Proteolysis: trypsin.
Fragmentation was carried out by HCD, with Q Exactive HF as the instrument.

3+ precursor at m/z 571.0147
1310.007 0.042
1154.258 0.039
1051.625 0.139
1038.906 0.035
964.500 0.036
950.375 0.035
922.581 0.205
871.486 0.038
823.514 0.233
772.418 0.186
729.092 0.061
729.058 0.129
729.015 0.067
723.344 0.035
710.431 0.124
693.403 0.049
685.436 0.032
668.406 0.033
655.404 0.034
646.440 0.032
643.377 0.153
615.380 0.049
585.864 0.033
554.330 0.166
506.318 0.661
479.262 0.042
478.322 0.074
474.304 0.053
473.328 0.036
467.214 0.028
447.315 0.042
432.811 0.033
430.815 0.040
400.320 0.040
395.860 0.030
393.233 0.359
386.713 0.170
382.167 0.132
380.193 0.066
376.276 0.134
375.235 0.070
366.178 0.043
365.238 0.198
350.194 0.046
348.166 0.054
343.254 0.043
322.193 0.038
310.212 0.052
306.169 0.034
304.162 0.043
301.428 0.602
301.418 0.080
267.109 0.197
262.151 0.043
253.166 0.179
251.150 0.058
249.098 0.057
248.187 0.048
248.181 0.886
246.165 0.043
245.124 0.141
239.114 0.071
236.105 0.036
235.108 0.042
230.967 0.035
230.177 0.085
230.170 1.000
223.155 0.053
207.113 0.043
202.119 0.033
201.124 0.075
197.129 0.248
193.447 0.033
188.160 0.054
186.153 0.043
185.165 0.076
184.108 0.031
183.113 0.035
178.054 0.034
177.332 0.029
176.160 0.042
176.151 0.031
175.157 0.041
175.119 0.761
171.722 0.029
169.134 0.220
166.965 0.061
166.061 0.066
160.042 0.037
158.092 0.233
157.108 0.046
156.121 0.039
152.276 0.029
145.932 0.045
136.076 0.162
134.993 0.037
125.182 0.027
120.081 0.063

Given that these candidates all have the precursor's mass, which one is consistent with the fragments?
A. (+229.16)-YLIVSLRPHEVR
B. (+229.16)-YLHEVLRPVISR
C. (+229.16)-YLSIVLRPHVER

(B)
b and y ions that find a matching peak: 4 for A, 11 for B and 5 for C.

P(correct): 99%
Ions assigned: 175.119 = y(1), 262.151 = y(2), 375.235 = y(3), 474.304 = y(4), 393.233 = b(1), 506.318 = b(2), 643.377 = b(3), 322.193 = b(3)++, 772.418 = b(4), 386.713 = b(4)++, 871.486 = b(5), 157.108 = y(1)-H2O, 158.092 = y(1)-NH3, 245.124 = y(2)-NH3, 554.330 = y(5)-NH3, 710.431 = y(6)-NH3, 823.514 = y(7)-NH3, 922.581 = y(8)-NH3, 1051.625 = y(9)-NH3, 365.238 = a(1), 478.322 = a(2), 615.380 = a(3), 310.212 = internal PVI, 348.166 = internal HEV-H2O, 366.178 = internal HEV, 380.193 = internal LHE, 479.262 = internal LHEV, 136.076 = immonium Y, 230.170 = cleaved tag